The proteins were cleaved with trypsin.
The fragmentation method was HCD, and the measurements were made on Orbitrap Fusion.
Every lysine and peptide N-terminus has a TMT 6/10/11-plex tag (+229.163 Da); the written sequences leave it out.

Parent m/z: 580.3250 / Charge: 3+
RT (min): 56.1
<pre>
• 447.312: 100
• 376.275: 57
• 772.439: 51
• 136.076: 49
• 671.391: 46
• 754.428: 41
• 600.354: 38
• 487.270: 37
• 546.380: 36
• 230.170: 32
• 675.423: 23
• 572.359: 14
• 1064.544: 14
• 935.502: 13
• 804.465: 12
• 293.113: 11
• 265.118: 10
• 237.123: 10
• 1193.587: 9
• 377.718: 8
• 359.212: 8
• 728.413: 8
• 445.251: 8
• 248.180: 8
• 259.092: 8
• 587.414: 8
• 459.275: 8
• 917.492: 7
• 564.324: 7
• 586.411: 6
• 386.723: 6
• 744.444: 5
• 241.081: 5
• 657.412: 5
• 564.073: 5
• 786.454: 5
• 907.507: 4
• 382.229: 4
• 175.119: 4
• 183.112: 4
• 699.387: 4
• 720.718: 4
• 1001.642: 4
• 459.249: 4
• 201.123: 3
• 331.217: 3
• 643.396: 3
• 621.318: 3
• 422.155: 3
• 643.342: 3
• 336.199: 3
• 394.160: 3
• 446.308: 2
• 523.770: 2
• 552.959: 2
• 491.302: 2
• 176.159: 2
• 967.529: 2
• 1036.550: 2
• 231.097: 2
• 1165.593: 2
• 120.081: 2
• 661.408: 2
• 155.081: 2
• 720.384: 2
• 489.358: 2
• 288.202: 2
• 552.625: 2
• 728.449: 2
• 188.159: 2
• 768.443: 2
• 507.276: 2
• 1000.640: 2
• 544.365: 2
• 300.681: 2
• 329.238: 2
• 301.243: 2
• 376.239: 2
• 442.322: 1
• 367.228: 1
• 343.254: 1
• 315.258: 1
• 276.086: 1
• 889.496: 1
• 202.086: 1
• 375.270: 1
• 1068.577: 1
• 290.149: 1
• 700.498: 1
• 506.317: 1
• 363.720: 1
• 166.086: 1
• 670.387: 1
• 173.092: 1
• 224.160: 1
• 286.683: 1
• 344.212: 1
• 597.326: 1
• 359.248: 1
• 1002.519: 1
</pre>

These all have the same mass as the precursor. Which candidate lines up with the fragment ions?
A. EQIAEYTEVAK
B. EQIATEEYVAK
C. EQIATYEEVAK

Candidate C: EQIATYEEVAK. Totals of matched b and y ions: 12 for A, 12 for B and 16 for C.

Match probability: 99%
Identified fragments:
* 136.076 = immonium Y
* 155.081 = internal AT-H2O
* 173.092 = internal AT
* 224.160 = y2^2
* 230.170 = whole tag
* 231.097 = internal EE-CO
* 237.123 = internal TY-CO
* 241.081 = internal EE-H2O
* 259.092 = internal EE
* 265.118 = internal TY
* 293.113 = internal YE
* 331.217 = a1
* 359.212 = b1
* 359.248 = y1-NH3
* 376.275 = y1
* 394.160 = internal TYE
* 422.155 = internal YEE
* 447.312 = y2
* 459.275 = a2
* 487.270 = b2
* 546.380 = y3
* 572.359 = a3
* 600.354 = b3
* 643.396 = a4
* 657.412 = y4-H2O
* 671.391 = b4
* 675.423 = y4
* 744.444 = a5
* 754.428 = b5-H2O
* 772.439 = b5
* 786.454 = y5-H2O
* 804.465 = y5
* 907.507 = a6
* 917.492 = b6-H2O
* 935.502 = b6
* 967.529 = y6
* 1036.550 = a7
* 1064.544 = b7
* 1068.577 = y7
* 1165.593 = a8
* 1193.587 = b8